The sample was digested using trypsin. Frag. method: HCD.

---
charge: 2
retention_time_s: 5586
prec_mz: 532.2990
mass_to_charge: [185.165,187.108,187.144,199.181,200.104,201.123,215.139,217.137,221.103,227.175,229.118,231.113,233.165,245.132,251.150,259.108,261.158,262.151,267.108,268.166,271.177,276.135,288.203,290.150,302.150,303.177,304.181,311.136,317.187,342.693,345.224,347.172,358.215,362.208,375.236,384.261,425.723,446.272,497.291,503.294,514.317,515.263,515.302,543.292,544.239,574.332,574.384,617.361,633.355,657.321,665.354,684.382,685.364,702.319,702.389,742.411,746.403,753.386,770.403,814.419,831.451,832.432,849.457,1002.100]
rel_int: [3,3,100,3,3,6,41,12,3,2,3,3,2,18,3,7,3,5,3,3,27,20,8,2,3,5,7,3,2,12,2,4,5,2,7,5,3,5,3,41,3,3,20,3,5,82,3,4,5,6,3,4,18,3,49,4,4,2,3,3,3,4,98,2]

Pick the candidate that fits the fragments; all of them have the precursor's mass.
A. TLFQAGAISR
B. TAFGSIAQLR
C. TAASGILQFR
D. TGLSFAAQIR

A, peptide TLFQAGAISR. Matched b and y ions stand at 9 for A, 1 for B, 1 for C and 1 for D.

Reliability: near certain, 99%
Marked peaks:
- a2, 187.144
- int QA, 200.104
- int IS, 201.123
- b2, 215.139
- int LF-CO, 233.165
- int LF, 261.158
- y2, 262.151
- int FQ, 276.135
- y7-H2O^2+, 342.693
- int FQA, 347.172
- b3, 362.208
- y3, 375.236
- y4, 446.272
- y5, 503.294
- b5-H2O, 543.292
- y6, 574.332
- y7-H2O, 684.382
- y7-NH3, 685.364
- y7, 702.389
- y8-H2O, 831.451
- y8-NH3, 832.432
- y8, 849.457